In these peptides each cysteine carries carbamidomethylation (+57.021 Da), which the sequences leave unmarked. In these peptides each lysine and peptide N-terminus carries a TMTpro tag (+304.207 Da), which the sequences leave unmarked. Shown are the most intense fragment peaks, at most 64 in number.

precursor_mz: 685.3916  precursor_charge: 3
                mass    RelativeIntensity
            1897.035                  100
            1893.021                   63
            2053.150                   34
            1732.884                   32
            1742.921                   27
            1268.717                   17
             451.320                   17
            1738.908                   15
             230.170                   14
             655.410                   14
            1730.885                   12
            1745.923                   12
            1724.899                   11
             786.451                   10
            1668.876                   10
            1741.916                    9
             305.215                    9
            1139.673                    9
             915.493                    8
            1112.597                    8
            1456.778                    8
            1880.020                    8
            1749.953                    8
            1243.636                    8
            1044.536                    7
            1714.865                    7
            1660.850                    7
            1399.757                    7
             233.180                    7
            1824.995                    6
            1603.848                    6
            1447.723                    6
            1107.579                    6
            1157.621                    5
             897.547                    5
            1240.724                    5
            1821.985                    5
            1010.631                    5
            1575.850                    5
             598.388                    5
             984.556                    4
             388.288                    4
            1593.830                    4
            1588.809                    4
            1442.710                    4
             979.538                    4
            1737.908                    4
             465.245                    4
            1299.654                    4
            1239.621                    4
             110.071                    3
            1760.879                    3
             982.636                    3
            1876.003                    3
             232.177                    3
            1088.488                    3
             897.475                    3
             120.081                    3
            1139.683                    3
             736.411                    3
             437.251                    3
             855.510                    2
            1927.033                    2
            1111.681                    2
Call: CKLEEMGFK
Reliability: 99%
Mods: only the fixed ones | Calculated mass: 2053.1522 Da | Share of listed intensity explained: 25% | Cleavages seen: 8 of 8 | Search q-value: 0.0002 | Neutral mass: 2053.153 Da
Fragment ions: b5+ = 1268.717; y1+ = 451.320; y3+ = 655.410; y4+ = 786.451; tag ion = 305.215; b4+ = 1139.673; y5+ = 915.493; b7+ = 1456.778; y6+ = 1044.536; b6+ = 1399.757; b8+ = 1603.848; y7+ = 1157.621; b2+ = 897.547; a5+ = 1240.724; b3+ = 1010.631; a8+ = 1575.850; y2+ = 598.388; b1+ = 465.245; a3+ = 982.636; y5-H2O+ = 897.475; imm F = 120.081; a1+ = 437.251; a4+ = 1111.681

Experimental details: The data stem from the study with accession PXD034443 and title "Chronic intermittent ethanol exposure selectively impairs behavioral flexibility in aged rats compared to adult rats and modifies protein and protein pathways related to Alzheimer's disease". The sample material stems from Rattus norvegicus. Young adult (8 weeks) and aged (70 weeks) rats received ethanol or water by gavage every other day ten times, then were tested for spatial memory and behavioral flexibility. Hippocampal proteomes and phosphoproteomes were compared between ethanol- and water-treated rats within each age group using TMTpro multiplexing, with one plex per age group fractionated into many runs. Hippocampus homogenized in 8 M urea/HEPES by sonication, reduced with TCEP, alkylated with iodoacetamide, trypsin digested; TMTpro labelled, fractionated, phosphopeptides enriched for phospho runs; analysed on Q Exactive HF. Recorded for this sample: material: hippocampus; time: young adult (8 weeks old at start); tmt mix: ethanol gavage and water gavage rats; fraction: 11. For digestion, trypsin was used. Instrument | Q Exactive HF.